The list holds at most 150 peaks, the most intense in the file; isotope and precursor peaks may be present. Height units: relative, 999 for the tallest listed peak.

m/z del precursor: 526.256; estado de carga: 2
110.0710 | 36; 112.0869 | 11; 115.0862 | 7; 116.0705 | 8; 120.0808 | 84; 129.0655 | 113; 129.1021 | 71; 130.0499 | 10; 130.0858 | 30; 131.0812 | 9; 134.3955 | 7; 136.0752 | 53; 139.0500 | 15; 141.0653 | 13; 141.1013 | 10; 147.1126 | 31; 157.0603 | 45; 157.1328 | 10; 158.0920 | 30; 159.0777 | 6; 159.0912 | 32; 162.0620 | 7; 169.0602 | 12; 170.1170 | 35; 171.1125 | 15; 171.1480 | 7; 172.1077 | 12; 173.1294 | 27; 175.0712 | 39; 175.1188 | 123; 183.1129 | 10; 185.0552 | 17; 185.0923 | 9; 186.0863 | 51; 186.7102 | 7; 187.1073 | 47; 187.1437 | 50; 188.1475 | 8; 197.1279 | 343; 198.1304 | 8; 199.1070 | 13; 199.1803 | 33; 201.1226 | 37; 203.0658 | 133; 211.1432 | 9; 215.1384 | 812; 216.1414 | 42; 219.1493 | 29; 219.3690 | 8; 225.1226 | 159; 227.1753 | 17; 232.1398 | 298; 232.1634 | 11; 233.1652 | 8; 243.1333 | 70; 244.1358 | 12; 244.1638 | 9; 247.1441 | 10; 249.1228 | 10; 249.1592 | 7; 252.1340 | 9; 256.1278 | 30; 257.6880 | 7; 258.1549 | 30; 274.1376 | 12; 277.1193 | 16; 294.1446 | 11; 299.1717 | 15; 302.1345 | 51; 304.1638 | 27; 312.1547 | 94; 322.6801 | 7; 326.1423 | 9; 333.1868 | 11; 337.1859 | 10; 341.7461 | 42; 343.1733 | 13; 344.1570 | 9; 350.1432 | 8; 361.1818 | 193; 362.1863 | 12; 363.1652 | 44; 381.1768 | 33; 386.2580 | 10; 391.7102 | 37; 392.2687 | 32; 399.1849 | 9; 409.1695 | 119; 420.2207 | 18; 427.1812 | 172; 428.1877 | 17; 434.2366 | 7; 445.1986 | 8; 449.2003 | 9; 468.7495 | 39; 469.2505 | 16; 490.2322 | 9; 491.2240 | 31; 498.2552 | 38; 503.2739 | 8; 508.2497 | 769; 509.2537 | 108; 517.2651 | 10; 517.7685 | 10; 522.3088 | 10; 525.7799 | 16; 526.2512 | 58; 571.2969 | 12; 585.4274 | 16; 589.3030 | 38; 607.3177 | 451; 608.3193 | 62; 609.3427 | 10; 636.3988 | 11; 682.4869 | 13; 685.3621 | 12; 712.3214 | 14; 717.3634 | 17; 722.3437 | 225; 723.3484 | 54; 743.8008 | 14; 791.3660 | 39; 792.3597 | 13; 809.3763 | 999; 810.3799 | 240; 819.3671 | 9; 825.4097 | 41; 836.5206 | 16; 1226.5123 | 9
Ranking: {"EISDVFEGR": "very strong"}
Formula: C45H70N12O17 | Monoisotopic mass: 1050.4982 Da | Matched intensity: 73% | Bond coverage: 7 of 8 | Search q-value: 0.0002 | Species: Mus musculus | Neutral mass: 1050.497 Da | Order not shown by the fragments: E1-I2
Fragment matches:
y1 175.1188
y2 232.1398
y3 361.1818
y4 508.2497
y5 607.3177
y5^2+ 304.1638
y6 722.3437
y7 809.3763
b2 243.1333
y1-17 158.0920
y3-18 343.1733
y3-17 344.1570
y4-17 491.2240
y5-18 589.3030
y7-18 791.3660
b2-18 225.1226
b3-18 312.1547
b4-18 427.1812
a2 215.1384
precursor^2+ 526.2512
int. IS-28 173.1294
int. SD-28 175.0712
int. IS-18 183.1129
int. SD-18 185.0552
int. IS 201.1226
int. SD 203.0658
int. VF-28 219.1493
int. VF 247.1441
int. FE-28 249.1228
int. FE 277.1193
int. SDV 302.1345
int. SDVF 449.2003
imm(R-17) 112.0869
imm(F) 120.0808
a2 M+1 216.1414
b2 M+1 244.1358
y3 M+1 362.1863
b4-18 M+1 428.1877
y4 M+1 509.2537
y5 M+1 608.3193
y6 M+1 723.3484
y7 M+1 810.3799

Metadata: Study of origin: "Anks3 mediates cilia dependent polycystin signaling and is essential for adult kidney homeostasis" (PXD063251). Origin (species): Mus musculus. Conditions of this sample: strain: Pkd1 flox/flox; Pax8rtTA; TetOCre; material: primary kidney cell culture; extract: anti-Anks3 immunoprecipitate, 75 kDa gel band. Proteolysis: trypsin. Spectra were acquired on Q Exactive Plus.